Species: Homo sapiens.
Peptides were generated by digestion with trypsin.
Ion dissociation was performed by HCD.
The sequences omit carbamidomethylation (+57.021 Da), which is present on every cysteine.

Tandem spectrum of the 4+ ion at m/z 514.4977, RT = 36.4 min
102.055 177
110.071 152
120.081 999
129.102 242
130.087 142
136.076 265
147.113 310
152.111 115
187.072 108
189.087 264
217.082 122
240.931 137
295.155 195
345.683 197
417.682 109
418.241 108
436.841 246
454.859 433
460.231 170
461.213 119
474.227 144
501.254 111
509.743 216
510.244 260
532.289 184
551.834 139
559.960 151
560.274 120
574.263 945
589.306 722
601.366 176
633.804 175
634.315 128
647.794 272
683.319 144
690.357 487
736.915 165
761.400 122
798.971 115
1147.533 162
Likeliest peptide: [Acetyl]-GDYHRYLAEFATGNDRK
ID confidence: 0.99
Could also be: none close
Modifications: acetylation on the N-terminus; Molecular formula: C90H131N27O29; Calculated monoisotopic mass: 2053.9606 Da; Error: +0.5 ppm; Backbone bonds with an ion: 12 of 16; Protein match: 14-3-3 protein epsilon (YWHAE, P62258); Position in protein: 126-142; Taxon: Homo sapiens; Measured neutral mass: 2053.962 Da; Order taken from the database: G1-Y3, H4-Y6
Fragment annotation: [(102.06, "E immonium"), (110.07, "H immonium"), (120.08, "F immonium"), (129.10, "y(1)-H2O"), (130.09, "y(1)-NH3"), (136.08, "Y immonium"), (147.11, "y(1)"), (152.11, "y(2) 2+"), (187.07, "a(2)"), (295.16, "y(5) 2+"), (345.68, "y(6) 2+"), (417.68, "b(6) 2+"), (418.24, "y(3)"), (474.23, "b(7) 2+"), (509.74, "b(8) 2+"), (510.24, "parent-NH3 4+"), (532.29, "y(4)"), (559.96, "y(14) 3+"), (574.26, "b(9) 2+"), (589.31, "y(5)"), (647.79, "b(10) 2+"), (683.32, "b(11) 2+"), (690.36, "y(6)"), (761.40, "y(7)"), (1147.53, "b(9)")]